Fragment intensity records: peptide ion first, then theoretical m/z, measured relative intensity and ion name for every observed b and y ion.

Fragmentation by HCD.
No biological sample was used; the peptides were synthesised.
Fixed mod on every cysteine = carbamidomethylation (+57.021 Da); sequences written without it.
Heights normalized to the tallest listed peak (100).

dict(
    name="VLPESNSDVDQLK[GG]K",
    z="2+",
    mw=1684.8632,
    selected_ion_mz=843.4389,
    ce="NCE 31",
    moz=[147.113, 213.160, 389.251, 502.335, 624.315, 630.393, 688.836, 737.363, 745.420, 793.905, 844.489, 959.516, 1046.548, 1160.591, 1247.623, 1376.665, 1473.718],
    rel_int=[4, 5, 9, 5, 3, 6, 1, 100, 8, 6, 5, 5, 7, 6, 16, 4, 9],
    annotation=["y1", "b2", "y2", "y3", "y10(2+)", "y4", "y11(2+)", "y12(2+)", "y5", "y13(2+)", "y6", "y7", "y8", "y9", "y10", "y11", "y12"]
)

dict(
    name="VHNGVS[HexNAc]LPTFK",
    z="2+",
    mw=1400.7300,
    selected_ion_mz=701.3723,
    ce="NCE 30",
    moz=[147.113, 237.135, 294.181, 351.178, 408.199, 492.282, 507.267, 605.366, 651.838, 1051.567, 1165.610],
    rel_int=[9, 100, 12, 20, 4, 40, 9, 4, 13, 4, 18],
    annotation=["y1", "b2", "y2", "b3", "b4", "y4", "b5", "y5", "y10(2+)", "y8", "y9"]
)

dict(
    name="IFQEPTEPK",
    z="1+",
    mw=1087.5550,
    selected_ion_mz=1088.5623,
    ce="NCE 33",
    moz=[147.113, 244.166, 261.160, 373.208, 389.218, 474.256, 518.261, 571.309, 615.314, 700.351, 716.361, 828.410, 845.404, 975.478],
    rel_int=[2, 41, 9, 5, 27, 4, 22, 100, 2, 12, 6, 8, 14, 6],
    annotation=["y1", "y2", "b2", "y3", "b3", "y4", "b4", "y5", "b5", "y6", "b6", "y7", "b7", "y8"]
)

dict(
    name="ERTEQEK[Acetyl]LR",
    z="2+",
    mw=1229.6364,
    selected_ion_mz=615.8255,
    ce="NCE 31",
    moz=[175.119, 286.151, 288.203, 387.199, 458.309, 472.228, 473.254, 516.241, 551.304, 587.351, 644.300, 715.410, 773.342, 844.452, 943.448, 945.500, 1056.532],
    rel_int=[38, 10, 8, 2, 17, 5, 2, 13, 100, 13, 7, 24, 18, 13, 18, 38, 23],
    annotation=["y1", "b2", "y2", "b3", "y3", "b7(2+)", "y7(2+)", "b4", "y8(2+)", "y4", "b5", "y5", "b6", "y6", "b7", "y7", "b8"]
)

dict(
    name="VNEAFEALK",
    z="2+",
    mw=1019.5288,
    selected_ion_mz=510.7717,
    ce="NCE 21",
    moz=[147.113, 214.119, 260.197, 331.234, 343.161, 404.216, 414.198, 460.277, 461.237, 561.267, 607.345, 678.382, 690.309, 761.346, 807.425, 874.430, 921.468],
    rel_int=[11, 75, 5, 8, 28, 2, 9, 17, 26, 2, 63, 53, 1, 2, 100, 2, 42],
    annotation=["y1", "b2", "y2", "y3", "b3", "y7(2+)", "b4", "y4", "y8(2+)", "b5", "y5", "y6", "b6", "b7", "y7", "b8", "y8"]
)

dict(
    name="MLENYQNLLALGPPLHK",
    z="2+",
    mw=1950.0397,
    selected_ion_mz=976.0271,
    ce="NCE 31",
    moz=[147.113, 245.132, 284.172, 374.174, 488.217, 494.309, 591.361, 648.383, 651.281, 761.467, 779.339, 832.504, 893.382, 945.588, 1006.466, 1058.672, 1119.550, 1172.715, 1300.774, 1463.837, 1577.880],
    rel_int=[2, 30, 26, 17, 13, 15, 81, 100, 17, 40, 2, 64, 7, 46, 10, 20, 2, 31, 18, 8, 2],
    annotation=["y1", "b2", "y2", "b3", "b4", "y4", "y5", "y6", "b5", "y7", "b6", "y8", "b7", "y9", "b8", "y10", "b9", "y11", "y12", "y13", "y14"]
)